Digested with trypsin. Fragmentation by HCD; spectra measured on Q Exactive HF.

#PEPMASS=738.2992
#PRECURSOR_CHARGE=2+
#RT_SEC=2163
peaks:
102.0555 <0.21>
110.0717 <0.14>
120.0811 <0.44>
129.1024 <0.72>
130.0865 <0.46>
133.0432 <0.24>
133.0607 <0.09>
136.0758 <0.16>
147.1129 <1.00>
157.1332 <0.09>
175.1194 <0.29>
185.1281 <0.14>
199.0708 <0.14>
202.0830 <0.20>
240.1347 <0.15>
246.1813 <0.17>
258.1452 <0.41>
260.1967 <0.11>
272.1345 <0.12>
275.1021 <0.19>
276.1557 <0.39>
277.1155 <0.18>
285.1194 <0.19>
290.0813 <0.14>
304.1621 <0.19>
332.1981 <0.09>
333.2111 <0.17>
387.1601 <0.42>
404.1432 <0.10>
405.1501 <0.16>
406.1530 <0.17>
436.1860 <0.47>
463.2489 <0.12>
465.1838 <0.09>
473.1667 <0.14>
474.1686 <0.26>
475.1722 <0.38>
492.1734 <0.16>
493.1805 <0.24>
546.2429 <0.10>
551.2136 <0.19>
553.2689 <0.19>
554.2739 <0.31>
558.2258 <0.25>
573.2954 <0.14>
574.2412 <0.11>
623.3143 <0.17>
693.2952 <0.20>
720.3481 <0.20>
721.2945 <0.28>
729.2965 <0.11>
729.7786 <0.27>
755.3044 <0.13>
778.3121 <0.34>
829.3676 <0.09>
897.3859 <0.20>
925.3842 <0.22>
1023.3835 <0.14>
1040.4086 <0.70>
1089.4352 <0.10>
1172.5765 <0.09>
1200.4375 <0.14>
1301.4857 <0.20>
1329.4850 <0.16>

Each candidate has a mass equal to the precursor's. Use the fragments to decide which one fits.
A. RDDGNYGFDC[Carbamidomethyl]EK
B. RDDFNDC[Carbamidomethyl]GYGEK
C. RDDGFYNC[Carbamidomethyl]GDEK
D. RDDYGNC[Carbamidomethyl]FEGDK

A, that is, RDDGNYGFDC[Carbamidomethyl]EK. Matched b and y ions by option: 15 for A, 8 for B, 7 for C and 7 for D.

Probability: 99%
What each peak is: 147.1129 y(1), 276.1557 y(2), 436.1860 y(3), 551.2136 y(4), 755.3044 y(6), 1089.4352 y(9), 272.1345 b(2), 387.1601 b(3), 558.2258 b(5), 721.2945 b(6), 778.3121 b(7), 925.3842 b(8), 1040.4086 b(9), 1200.4375 b(10), 1329.4850 b(11), 129.1024 y(1)-H2O, 130.0865 y(1)-NH3, 258.1452 y(2)-H2O, 1301.4857 y(11)-H2O, 1023.3835 b(9)-NH3, 693.2952 a(6), 897.3859 a(8), 729.2965 precursor-H2O^2+, 729.7786 precursor-NH3^2+, 290.0813 internal C[Carbamidomethyl]E, 102.0555 E immonium, 120.0811 F immonium, 133.0432 C(cam) immonium, 136.0758 Y immonium